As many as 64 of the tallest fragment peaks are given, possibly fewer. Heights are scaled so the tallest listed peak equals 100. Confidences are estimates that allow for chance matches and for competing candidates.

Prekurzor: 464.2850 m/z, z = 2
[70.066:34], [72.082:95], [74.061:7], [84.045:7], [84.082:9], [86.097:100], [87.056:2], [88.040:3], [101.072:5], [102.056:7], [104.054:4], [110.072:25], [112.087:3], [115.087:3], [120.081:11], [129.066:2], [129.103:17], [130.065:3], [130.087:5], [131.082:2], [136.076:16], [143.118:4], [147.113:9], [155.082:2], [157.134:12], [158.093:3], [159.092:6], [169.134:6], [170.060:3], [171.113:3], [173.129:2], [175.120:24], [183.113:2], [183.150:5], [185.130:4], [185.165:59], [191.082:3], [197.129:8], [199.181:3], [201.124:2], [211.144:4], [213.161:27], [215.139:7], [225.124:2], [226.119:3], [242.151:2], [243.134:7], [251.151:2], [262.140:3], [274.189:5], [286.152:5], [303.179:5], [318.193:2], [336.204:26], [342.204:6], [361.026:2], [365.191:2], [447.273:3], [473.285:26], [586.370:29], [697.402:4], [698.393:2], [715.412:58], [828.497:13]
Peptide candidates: {"VLELGLQR": "99%"}
Chemical formula: C41H74N12O12
Calculated mass: 926.5549 Da
Intensity explained: 66%
Backbone bonds with an ion: 6 of 7
Neutral mass: 926.555 Da
Fragment annotation: 86.10 (imm. L/I), 72.08 (imm. V), 185.17 (a2), 715.41 (y6), 586.37 (y5), 213.16 (b2), 473.29 (y4), 175.12 (y1), 828.50 (y7), 215.14 (internal LE-CO), 102.06 (imm. E), 243.13 (internal LE), 84.05 (imm. E-H2O), 342.20 (b3), 286.15 (y2-NH3), 101.07 (imm. Q), 303.18 (y2), 697.40 (y6-H2O), 143.12 (internal LG-CO), 158.09 (y1-NH3), 112.09 (imm. R-NH3), 171.11 (internal LG), 698.39 (y6-NH3), 225.12 (internal LE-H2O), 242.15 (internal LQ)

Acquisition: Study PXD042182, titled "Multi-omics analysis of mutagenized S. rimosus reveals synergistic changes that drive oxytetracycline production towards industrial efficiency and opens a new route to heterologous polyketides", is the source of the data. The sample was sourced from Streptomyces rimosus subsp. rimosus. The sample: material: cells. Protease: trypsin. Acquired on Q Exactive HF. Multiply charged fragments may be listed at their singly charged m/z, since the data were charge-deconvoluted.